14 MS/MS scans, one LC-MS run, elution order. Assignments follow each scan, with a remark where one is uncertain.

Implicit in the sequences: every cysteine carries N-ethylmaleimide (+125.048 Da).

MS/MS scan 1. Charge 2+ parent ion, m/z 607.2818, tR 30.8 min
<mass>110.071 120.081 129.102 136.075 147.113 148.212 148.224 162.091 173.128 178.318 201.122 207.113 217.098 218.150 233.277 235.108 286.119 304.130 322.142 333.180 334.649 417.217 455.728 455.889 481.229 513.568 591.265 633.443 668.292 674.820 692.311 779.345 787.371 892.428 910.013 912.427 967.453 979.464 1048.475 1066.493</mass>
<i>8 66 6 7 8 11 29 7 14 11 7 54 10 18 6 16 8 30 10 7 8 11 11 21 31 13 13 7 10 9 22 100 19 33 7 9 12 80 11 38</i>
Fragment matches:
| m/z | ion |
|---|---|
| 147.113 | y1 +K |
| 218.150 | y2 +A |
| 333.180 | y3 +D |
| 591.265 | y5 +EE |
| 692.311 | y6 +T |
| 779.345 | y7 +S |
| 892.428 | y8 +L |
| 979.464 | y9 +S |
| 1066.493 | y10 +S |
| 235.108 | b2 +FS |
| 322.142 | b3 +S |
| 129.102 | y1-H2O |
| 201.122 | y2-NH3 |
| 481.229 | y9-H2O++ |
| 1048.475 | y10-H2O |
| 217.098 | b2-H2O |
| 304.130 | b3-H2O |
| 417.217 | b4-H2O |
| 207.113 | a2 |
| 120.081 | F immonium |
Assignment: FSSLSTEEDAK
Reliability: 99%
Backbone bonds with an ion: 9 of 10

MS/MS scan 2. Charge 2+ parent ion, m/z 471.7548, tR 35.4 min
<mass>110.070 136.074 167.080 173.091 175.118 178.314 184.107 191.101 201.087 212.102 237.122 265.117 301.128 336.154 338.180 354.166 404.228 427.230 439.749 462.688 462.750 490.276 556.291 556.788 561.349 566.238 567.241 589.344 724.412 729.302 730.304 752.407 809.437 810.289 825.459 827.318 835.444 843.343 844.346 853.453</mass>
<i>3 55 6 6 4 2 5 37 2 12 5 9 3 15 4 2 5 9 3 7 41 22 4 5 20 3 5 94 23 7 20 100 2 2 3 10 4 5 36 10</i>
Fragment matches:
| m/z | ion |
|---|---|
| 191.101 | y2 +TA |
| 354.166 | y3 +Y |
| 490.276 | b4 |
| 589.344 | b5 +V |
| 752.407 | b6 +Y |
| 853.453 | b7 +T |
| 427.230 | b7++ |
| 173.091 | y2-H2O |
| 336.154 | y3-H2O |
| 835.444 | b7-H2O |
| 561.349 | a5 |
| 724.412 | a6 |
| 825.459 | a7 |
| 462.750 | parent-H2O++ |
| 237.122 | YT-CO internal |
| 265.117 | YT internal |
| 136.074 | Y immonium |
Assignment: RVAYVYTA
Reliability: 95%
Backbone bonds with an ion: 4 of 7

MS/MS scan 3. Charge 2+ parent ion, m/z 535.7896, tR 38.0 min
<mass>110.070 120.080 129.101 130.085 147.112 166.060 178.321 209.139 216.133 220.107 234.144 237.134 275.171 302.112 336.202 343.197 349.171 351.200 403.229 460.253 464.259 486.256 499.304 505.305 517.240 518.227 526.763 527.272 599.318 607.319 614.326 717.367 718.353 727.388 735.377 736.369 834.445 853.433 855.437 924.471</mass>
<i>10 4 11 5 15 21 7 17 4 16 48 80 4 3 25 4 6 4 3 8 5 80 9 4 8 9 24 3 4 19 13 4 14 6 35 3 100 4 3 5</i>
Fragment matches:
| m/z | ion |
|---|---|
| 147.112 | y1 +K |
| 275.171 | y3 +GA |
| 403.229 | y5 +GA |
| 460.253 | y6 +G |
| 607.319 | y7 +F |
| 735.377 | y8 +Q |
| 834.445 | y9 +V |
| 486.256 | y10++ +H |
| 237.134 | b2 +VH |
| 336.202 | b3 +V |
| 464.259 | b4 +Q |
| 853.433 | b9 |
| 924.471 | b10 +A |
| 129.101 | y1-H2O |
| 130.085 | y1-NH3 |
| 718.353 | y8-NH3 |
| 209.139 | a2 |
| 527.272 | parent-NH3++ |
| 110.070 | H immonium |
| 120.080 | F immonium |
Assignment: VHVQFGGAGAK
Reliability: 99%
Backbone bonds with an ion: 9 of 10

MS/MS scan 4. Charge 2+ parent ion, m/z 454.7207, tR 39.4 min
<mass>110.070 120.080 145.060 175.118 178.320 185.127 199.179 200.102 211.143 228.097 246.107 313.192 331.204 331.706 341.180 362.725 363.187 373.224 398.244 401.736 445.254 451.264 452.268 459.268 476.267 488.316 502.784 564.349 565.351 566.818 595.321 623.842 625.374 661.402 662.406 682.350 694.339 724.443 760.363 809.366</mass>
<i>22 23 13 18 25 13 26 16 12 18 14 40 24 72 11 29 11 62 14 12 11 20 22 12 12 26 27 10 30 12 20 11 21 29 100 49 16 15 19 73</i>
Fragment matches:
| m/z | ion |
|---|---|
| 363.187 | y3 +TDK |
| 476.267 | y4 +L |
| 694.339 | y5 +W(+31.99) |
| 809.366 | y6 +D |
Assignment: VDW(+31.99)LTDK
Reliability: 40%
Other candidates: something unlisted 60%

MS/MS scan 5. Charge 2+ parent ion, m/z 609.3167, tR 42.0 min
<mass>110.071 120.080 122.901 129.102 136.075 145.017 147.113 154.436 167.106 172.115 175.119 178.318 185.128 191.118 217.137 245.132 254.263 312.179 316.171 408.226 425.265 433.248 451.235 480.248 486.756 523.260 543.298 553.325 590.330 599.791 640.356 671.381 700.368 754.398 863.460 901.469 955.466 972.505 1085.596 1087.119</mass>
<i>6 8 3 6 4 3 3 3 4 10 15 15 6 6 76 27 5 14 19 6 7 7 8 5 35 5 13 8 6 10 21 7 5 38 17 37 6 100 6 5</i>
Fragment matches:
| m/z | ion |
|---|---|
| 175.119 | y1 +R |
| 312.179 | y2 +H |
| 425.265 | y3 +I |
| 553.325 | y4 +Q |
| 640.356 | y5 +S |
| 754.398 | y6 +N |
| 901.469 | y7 +F |
| 451.235 | y7++ |
| 972.505 | y8 +A |
| 486.756 | y8++ |
| 1085.596 | y9 +I |
| 543.298 | y9++ |
| 245.132 | b2 +MI |
| 316.171 | b3 +A |
| 217.137 | a2 |
| 185.128 | IA internal |
| 110.071 | H immonium |
| 120.080 | F immonium |
Assignment: MIAFNSQIHR as its M+1 isotope
Reliability: 99%
Backbone bonds with an ion: 9 of 9

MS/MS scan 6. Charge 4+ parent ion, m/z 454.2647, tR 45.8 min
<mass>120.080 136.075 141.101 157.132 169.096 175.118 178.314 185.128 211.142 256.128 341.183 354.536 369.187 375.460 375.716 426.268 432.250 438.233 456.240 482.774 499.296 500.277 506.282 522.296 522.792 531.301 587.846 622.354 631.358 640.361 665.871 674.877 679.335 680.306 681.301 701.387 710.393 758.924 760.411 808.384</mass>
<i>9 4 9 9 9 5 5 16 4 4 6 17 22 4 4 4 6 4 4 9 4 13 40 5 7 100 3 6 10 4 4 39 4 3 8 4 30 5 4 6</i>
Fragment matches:
| m/z | ion |
|---|---|
| 175.118 | y1 +R |
| 499.296 | y4 +PVQ |
| 432.250 | y7++ +AHR |
| 482.774 | y8++ +T |
| 531.301 | y9++ +P |
| 354.536 | y9+++ |
| 587.846 | y10++ +L |
| 631.358 | y11++ +S |
| 674.877 | y12++ +S |
| 710.393 | y13++ +A |
| 758.924 | y14++ +P |
| 506.282 | y14+++ |
| 185.128 | b2 +LA |
| 640.361 | b7 |
| 522.296 | y9-H2O++ |
| 522.792 | y9-NH3++ |
| 665.871 | y12-H2O++ |
| 701.387 | y13-H2O++ |
| 622.354 | b7-H2O |
| 157.132 | a2 |
| 141.101 | PA-CO internal |
| 169.096 | PA internal |
| 211.142 | LP internal |
| 256.128 | PAS internal |
Assignment: LALPASSLPTAHRPVQR
Reliability: 99%
Backbone bonds with an ion: 11 of 16

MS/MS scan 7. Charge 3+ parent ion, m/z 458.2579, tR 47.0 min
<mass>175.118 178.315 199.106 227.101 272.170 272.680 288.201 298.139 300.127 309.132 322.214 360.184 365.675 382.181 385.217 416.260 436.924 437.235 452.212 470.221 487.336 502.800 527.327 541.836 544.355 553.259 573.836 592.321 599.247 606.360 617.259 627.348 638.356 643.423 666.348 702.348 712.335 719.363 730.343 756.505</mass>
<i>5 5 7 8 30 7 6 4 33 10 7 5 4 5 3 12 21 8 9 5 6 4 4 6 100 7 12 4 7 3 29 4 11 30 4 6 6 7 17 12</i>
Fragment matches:
| m/z | ion |
|---|---|
| 487.336 | y4 |
| 544.355 | y5 +G |
| 272.680 | y5++ |
| 643.423 | y6 +V |
| 322.214 | y6++ |
| 756.505 | y7 +L |
| 502.800 | y9++ +TM(+15.99) |
| 573.836 | y11++ +AA |
| 638.356 | y12++ +E |
| 227.101 | b2 +PE |
| 298.139 | b3 +A |
| 470.221 | b5 +AT |
| 617.259 | b6 +M(+15.99) |
| 730.343 | b7 +L |
| 527.327 | y5-NH3 |
| 541.836 | y11-CH4SO++ |
| 606.360 | y12-CH4SO++ |
| 452.212 | b5-H2O |
| 553.259 | b6-CH4SO |
| 599.247 | b6-H2O |
| 666.348 | b7-CH4SO |
| 712.335 | b7-H2O |
| 199.106 | a2 |
| 702.348 | a7 |
| 436.924 | parent-CH4SO+++ |
Assignment: PEAATM(+15.99)LVGALRK
Reliability: 99%
Backbone bonds with an ion: 9 of 12

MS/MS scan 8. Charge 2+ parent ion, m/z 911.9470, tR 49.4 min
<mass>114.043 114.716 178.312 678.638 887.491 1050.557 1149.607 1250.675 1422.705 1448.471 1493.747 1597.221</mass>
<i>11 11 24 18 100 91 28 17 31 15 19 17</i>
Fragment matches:
| m/z | ion |
|---|---|
| 887.491 | y9 |
| 1050.557 | y10 +Y |
| 1149.607 | y11 +V |
| 1250.675 | y12 +T |
| 1422.705 | y14 +GD |
| 1493.747 | y15 +A |
Assignment: SGANAGDTVYPTLATGATR
Reliability: 90%
Backbone bonds with an ion: 6 of 18

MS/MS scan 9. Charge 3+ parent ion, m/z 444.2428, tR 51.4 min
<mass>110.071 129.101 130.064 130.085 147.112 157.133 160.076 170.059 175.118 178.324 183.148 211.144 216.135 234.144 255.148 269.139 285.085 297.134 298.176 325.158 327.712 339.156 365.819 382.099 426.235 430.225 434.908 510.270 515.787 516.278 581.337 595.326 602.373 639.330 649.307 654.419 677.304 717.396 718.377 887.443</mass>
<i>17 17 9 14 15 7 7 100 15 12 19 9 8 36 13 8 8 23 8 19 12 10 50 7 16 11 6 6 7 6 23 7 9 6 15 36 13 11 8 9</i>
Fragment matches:
| m/z | ion |
|---|---|
| 147.112 | y1 +K |
| 234.144 | y2 +S |
| 654.419 | y6 |
| 327.712 | y6++ |
| 516.278 | y9++ +Q(-17.03)EH |
| 677.304 | b5 |
| 339.156 | b5++ |
| 887.443 | b7 +PL |
| 129.101 | y1-H2O |
| 130.085 | y1-NH3 |
| 216.135 | y2-H2O |
| 649.307 | a5 |
| 298.176 | PLS internal |
| 110.071 | H immonium |
Assignment: WLQ(-17.03)EHPLPLSK
Reliability: 70%
Other candidates: something unlisted 30%

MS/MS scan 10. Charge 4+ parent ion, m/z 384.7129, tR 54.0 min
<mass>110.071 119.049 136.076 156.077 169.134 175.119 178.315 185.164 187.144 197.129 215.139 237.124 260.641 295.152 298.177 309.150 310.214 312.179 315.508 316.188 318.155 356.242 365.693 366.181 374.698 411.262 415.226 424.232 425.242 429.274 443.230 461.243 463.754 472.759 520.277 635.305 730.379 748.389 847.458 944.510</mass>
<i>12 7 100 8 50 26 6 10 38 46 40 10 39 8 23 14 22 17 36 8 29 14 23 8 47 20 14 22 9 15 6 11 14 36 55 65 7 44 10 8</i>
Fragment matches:
| m/z | ion |
|---|---|
| 175.119 | y1 +R |
| 312.179 | y2 +H |
| 520.277 | y4 +HA |
| 260.641 | y4++ |
| 635.305 | y5 +N(+0.98) |
| 318.155 | y5++ |
| 748.389 | y6 +L |
| 374.698 | y6++ |
| 847.458 | y7 +V |
| 424.232 | y7++ |
| 944.510 | y8 +P |
| 472.759 | y8++ |
| 315.508 | y8+++ |
| 215.139 | b2 +IT |
| 429.274 | b4 +LT |
| 295.152 | y2-NH3 |
| 366.181 | y6-NH3++ |
| 197.129 | b2-H2O |
| 310.214 | b3-H2O |
| 411.262 | b4-H2O |
| 187.144 | a2 |
| 298.177 | TLT-H2O internal |
| 316.188 | TLT internal |
| 425.242 | PVLN(+0.98) internal |
| 461.243 | TYPV internal |
| 110.071 | H immonium |
| 136.076 | Y immonium |
Assignment: ITLTYPVLN(+0.98)HAHR
Reliability: 99%
Backbone bonds with an ion: 9 of 12

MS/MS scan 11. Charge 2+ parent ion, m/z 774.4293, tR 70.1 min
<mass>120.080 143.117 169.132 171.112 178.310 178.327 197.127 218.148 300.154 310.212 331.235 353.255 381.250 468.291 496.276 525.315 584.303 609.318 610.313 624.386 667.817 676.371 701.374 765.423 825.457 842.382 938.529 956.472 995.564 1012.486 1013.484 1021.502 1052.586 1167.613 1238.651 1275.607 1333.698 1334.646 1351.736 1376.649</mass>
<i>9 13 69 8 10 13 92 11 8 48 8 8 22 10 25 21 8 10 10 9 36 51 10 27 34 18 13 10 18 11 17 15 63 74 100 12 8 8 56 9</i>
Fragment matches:
| m/z | ion |
|---|---|
| 218.148 | y2 +AK |
| 331.235 | y3 +I |
| 468.291 | y4 +H |
| 525.315 | y5 +G |
| 624.386 | y6 +V |
| 825.457 | y8 +SN |
| 938.529 | y9 +I |
| 995.564 | y10 +G |
| 1052.586 | y11 +G |
| 1167.613 | y12 +D |
| 584.303 | y12++ |
| 1238.651 | y13 +A |
| 1351.736 | y14 +I |
| 676.371 | y14++ |
| 197.127 | b2 +PV |
| 310.212 | b3 +I |
| 381.250 | b4 +A |
| 496.276 | b5 +D |
| 610.313 | b7 +GG |
| 609.318 | b13++ |
| 701.374 | b15++ +IA |
| 169.132 | a2 |
| 353.255 | a4 |
| 765.423 | parent-H2O++ |
| 143.117 | GI-CO internal |
| 171.112 | GI internal |
| 300.154 | IAD internal |
Assignment: PVIADGGISNVGHIAK
Reliability: 99%
Backbone bonds with an ion: 13 of 15

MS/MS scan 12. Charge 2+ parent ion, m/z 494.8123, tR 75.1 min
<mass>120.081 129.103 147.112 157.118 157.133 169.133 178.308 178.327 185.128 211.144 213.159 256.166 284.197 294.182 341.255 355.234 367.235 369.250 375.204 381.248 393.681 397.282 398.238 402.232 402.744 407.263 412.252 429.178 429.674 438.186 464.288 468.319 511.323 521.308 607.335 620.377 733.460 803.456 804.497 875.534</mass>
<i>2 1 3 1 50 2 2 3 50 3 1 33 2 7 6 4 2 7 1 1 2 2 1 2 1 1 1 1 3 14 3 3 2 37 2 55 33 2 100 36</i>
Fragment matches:
| m/z | ion |
|---|---|
| 147.112 | y1 +K |
| 294.182 | y2 +F |
| 407.263 | y3 +L |
| 464.288 | y4 +G |
| 521.308 | y5 +G |
| 620.377 | y6 +V |
| 733.460 | y7 +L |
| 367.235 | y7++ |
| 804.497 | y8 +A |
| 875.534 | y9 +A |
| 185.128 | b2 +LA |
| 256.166 | b3 +A |
| 369.250 | b4 +L |
| 468.319 | b5 +V |
| 129.103 | y1-H2O |
| 157.133 | a2 |
| 341.255 | a4 |
| 213.159 | LV internal |
| 284.197 | ALV internal |
| 355.234 | AALV internal |
| 375.204 | GGLF internal |
| 120.081 | F immonium |
Assignment: LAALVGGLFK
Reliability: 99%
Backbone bonds with an ion: 9 of 9

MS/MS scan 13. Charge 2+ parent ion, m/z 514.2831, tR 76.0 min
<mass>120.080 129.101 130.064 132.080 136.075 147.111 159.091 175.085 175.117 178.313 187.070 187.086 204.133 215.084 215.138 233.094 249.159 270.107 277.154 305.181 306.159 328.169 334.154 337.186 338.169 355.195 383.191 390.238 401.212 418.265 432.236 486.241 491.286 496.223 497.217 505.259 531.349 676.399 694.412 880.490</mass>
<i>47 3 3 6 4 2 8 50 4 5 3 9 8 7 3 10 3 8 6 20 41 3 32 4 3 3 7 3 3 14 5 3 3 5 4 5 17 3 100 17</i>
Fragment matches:
| m/z | ion |
|---|---|
| 147.111 | y1 +K |
| 204.133 | y2 +G |
| 305.181 | y3 +T |
| 418.265 | y4 +L |
| 531.349 | y5 +L |
| 694.412 | y6 +Y |
| 880.490 | y7 +W |
| 334.154 | b2 +FW |
| 497.217 | b3 +Y |
| 129.101 | y1-H2O |
| 676.399 | y6-H2O |
| 432.236 | y7-NH3++ |
| 306.159 | a2 |
| 215.138 | LT internal |
| 249.159 | YL-CO internal |
| 277.154 | YL internal |
| 390.238 | YLL internal |
| 491.286 | YLLT internal |
| 120.080 | F immonium |
| 136.075 | Y immonium |
| 159.091 | W immonium |
Assignment: FWYLLTGK
Reliability: 99%
Backbone bonds with an ion: 7 of 7

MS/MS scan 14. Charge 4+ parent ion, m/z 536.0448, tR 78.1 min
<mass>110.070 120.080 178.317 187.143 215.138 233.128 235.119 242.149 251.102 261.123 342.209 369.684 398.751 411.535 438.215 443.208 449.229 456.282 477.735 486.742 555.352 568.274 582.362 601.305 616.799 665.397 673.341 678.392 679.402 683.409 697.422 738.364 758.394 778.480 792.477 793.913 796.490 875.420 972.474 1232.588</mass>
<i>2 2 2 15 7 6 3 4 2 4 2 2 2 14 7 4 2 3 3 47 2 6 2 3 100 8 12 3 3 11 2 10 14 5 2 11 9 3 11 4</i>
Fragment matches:
| m/z | ion |
|---|---|
| 601.305 | y5 |
| 738.364 | y6 +H |
| 369.684 | y6++ |
| 875.420 | y7 +H |
| 438.215 | y7++ |
| 972.474 | y8 +P |
| 486.742 | y8++ |
| 568.274 | y9++ +Y |
| 1232.588 | y10 +P |
| 616.799 | y10++ |
| 411.535 | y10+++ |
| 673.341 | y11++ +I |
| 449.229 | y11+++ |
| 758.394 | y13++ +GL |
| 793.913 | y14++ +A |
| 215.138 | b2 +TL |
| 456.282 | b5 +LGA |
| 555.352 | b6 +V |
| 683.409 | b8 +AG |
| 796.490 | b9 +L |
| 477.735 | y8-H2O++ |
| 665.397 | b8-H2O |
| 778.480 | b9-H2O |
| 187.143 | a2 |
| 233.128 | PY-CO internal |
| 235.119 | PH internal |
| 242.149 | LGA internal |
| 261.123 | PY internal |
| 110.070 | H immonium |
Assignment: TLLGAVAGLIPYPHHNQSPR
Reliability: 99%
Backbone bonds with an ion: 12 of 19

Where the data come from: The study covers Yarrowia lipolytica and Rhodotorula toruloides. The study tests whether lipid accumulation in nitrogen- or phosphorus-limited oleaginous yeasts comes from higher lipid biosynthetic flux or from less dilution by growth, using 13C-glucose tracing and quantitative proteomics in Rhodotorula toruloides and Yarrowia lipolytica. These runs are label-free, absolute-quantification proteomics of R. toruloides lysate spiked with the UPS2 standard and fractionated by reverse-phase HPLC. Sample details: strain: IFO0880; material: cells; method: label-free data-dependent acquisition, Orbitrap Fusion Lumos. The protease used was trypsin. Fragmentation type: HCD.